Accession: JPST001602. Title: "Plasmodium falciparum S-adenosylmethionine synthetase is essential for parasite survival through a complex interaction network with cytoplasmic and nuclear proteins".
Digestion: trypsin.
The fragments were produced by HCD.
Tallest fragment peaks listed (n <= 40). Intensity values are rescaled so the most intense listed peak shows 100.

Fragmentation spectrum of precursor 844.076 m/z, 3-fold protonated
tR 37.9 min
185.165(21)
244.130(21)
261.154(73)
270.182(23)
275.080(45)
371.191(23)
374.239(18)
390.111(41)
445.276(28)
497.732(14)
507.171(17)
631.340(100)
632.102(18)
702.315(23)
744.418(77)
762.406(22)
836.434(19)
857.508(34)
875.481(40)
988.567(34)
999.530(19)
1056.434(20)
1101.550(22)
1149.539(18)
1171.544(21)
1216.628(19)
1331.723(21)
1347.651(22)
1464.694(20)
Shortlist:
1) NC(+57.02)DILIHEATFDDELLGEAINK | probable, 90%
Mods: carbamidomethylation on C2; Formula: C109H172N28O39S; Theoretical neutral mass: 2529.2057 Da; Bonds covered: 8 of 21; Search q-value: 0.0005
Assigned peaks:
- y6, 631.340
- y7, 744.418
- y2, 261.154
- b2, 275.080
- b3, 390.111
- y8, 857.508
- y4, 445.276
- internal LGEA, 371.191
- y2-NH3, 244.130
- y3, 374.239
- b10-H2O, 1149.539
- internal FDDE, 507.171